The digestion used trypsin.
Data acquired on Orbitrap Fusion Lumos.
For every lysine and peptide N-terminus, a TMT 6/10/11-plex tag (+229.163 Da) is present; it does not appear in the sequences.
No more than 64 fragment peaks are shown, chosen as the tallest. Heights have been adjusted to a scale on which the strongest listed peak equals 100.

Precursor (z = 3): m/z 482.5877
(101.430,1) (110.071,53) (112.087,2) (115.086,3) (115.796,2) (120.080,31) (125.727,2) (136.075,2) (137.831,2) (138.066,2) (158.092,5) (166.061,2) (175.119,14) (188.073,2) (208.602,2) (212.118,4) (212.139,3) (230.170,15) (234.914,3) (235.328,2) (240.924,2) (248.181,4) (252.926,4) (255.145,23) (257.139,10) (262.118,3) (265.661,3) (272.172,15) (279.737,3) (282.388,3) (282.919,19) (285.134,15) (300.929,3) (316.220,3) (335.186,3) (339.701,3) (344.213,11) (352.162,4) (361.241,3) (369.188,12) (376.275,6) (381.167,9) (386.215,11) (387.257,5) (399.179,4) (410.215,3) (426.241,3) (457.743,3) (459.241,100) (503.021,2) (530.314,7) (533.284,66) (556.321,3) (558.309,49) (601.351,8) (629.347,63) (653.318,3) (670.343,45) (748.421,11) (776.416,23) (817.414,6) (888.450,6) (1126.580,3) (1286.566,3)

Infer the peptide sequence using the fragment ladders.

A neutral mass of 1444.741 Da follows from the precursor at m/z 482.5877 with charge 3+.

Series: y; read from: C-terminus; start: water plus a proton (19.018):
y1 175.119: +156.101 = R
y2 272.172: +97.053 = P
y3 386.215: +114.043 = N
y4 533.284: +147.069 = F
y5 670.343: +137.059 = H
y6 817.414: +147.071 = F
y7 888.450: +71.036 = A
Whole peptide (MH+) minus the last y ion: 557.30 = an unresolved gap

b ions: N-terminus first, starting mass one proton (1.007):
b1 344.213: +343.206 = N with the terminal +229.16
b2 459.241: +115.028 = D
b3 558.309: +99.068 = V
b4 629.347: +71.038 = A
b5 776.416: +147.069 = F

The assignment is NDVAFHFNPR, and calculation gives its mass as 1444.741 Da.

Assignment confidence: 99%
Ion assignments:
m/z 459.24: b2+
m/z 533.28: y4+
m/z 629.35: b4+
m/z 110.07: imm(H)
m/z 558.31: b3+
m/z 670.34: y5+
m/z 120.08: imm(F)
m/z 255.15: y2-NH3+
m/z 776.42: b5+
m/z 230.17: cleaved tag
m/z 285.13: internal-FH
m/z 272.17: y2+
m/z 175.12: y1+
m/z 369.19: y3-NH3+
m/z 748.42: a5+
m/z 344.21: b1+
m/z 386.22: y3+
m/z 257.14: internal-FH-CO
m/z 601.35: a4+
m/z 530.31: a3+
m/z 817.41: y6+
m/z 888.45: y7+
m/z 158.09: y1-NH3+
m/z 399.18: internal-HFN
m/z 653.32: y5-NH3+
m/z 262.12: internal-FN
m/z 316.22: a1+
m/z 112.09: imm(R-NH3)